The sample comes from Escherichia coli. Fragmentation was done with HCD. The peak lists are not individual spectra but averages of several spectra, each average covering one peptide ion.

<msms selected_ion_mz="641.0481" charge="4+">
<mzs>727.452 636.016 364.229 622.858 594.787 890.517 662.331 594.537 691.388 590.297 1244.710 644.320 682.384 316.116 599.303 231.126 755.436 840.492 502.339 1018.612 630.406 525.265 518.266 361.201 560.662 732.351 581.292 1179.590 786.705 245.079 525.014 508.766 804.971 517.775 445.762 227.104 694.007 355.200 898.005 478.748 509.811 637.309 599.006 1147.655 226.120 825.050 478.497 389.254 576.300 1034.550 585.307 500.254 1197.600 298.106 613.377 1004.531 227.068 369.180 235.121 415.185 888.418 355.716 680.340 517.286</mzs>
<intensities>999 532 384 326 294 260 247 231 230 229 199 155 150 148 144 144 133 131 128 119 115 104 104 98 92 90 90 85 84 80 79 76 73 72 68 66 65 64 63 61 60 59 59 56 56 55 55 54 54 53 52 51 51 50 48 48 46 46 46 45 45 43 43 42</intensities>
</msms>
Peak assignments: 361.201 y5^2+, 500.254 y7^2+ +YD, 594.537 y18^4+, 1179.590 y18-17^2+, 594.787 y18^4+ isotope
Possible peptides:
- ADYDADRWQSTRPYDRFWGR (60%)
- none of these (40%)